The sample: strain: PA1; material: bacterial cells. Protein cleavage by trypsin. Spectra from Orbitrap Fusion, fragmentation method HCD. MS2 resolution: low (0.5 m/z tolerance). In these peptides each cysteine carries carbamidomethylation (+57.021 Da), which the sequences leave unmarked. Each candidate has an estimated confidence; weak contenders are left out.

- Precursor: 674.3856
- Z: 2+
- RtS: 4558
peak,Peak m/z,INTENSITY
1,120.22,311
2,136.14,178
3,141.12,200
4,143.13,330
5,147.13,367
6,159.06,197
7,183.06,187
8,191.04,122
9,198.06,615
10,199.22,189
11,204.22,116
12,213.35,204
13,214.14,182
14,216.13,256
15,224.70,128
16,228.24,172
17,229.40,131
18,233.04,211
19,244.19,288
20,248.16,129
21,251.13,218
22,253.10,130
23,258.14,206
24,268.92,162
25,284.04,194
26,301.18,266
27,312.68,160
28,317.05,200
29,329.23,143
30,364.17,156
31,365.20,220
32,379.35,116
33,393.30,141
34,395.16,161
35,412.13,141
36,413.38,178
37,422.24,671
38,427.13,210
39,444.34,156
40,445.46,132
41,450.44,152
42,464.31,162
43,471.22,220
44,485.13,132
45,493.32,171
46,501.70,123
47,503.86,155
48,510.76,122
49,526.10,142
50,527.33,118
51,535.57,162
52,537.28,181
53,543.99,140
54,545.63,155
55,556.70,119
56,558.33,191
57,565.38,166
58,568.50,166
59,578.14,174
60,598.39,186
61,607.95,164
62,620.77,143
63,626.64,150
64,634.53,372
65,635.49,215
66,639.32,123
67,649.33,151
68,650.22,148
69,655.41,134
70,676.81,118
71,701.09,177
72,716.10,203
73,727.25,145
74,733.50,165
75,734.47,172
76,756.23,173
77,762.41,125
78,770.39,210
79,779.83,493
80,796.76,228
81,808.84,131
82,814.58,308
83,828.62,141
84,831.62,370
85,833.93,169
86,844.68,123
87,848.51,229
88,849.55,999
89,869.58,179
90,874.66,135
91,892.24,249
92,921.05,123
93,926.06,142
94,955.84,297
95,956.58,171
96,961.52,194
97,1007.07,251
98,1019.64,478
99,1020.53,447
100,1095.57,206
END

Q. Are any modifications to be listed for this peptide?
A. No, none to report.

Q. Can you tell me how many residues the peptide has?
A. It has 14 residues.

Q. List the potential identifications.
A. GTGLGLSQVIGFAK [very strong]

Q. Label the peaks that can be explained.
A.
m/z 849.55: y8
m/z 422.24: y4
m/z 198.06: b3-18
m/z 1019.64: y10
m/z 634.53: y6
m/z 147.13: y1
m/z 120.22: immonium F
m/z 301.18: a4
m/z 216.13: b3
m/z 365.20: y3
m/z 141.12: b2-18
m/z 159.06: b2
m/z 329.23: b4
m/z 762.41: y7